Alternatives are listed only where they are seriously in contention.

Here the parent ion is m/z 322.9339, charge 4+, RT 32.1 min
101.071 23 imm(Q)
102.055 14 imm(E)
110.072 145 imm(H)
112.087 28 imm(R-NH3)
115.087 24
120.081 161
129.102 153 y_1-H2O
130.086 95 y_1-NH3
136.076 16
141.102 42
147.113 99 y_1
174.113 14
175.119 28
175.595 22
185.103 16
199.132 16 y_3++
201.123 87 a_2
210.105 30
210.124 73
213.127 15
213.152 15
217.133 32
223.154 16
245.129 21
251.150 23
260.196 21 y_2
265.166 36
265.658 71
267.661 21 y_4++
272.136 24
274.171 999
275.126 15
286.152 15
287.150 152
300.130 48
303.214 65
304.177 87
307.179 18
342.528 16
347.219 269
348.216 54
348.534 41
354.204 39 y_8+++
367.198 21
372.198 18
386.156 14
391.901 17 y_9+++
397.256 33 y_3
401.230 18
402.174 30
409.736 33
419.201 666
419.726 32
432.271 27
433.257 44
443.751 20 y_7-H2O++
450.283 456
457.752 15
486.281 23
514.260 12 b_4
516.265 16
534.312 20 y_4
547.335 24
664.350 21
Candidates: {"DLREIQHHLK": "90%"}
Formula: C56H93N19O16
Error: +1.3 ppm
Source protein: Endophilin-A1 (Sh3gl2, Q62420)
Residues whose order the peaks leave open: R3-E4, I5-Q6

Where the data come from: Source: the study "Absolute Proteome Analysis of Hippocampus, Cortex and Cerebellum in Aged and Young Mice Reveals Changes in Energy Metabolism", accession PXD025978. Biological source: Mus musculus. The sample: strain: C57BL/10J; extract: SDS lysate, MED FASP LysC and trypsin digest. Proteolysis was carried out with trypsin. Note that the data were acquired on Q Exactive HF with HCD fragmentation.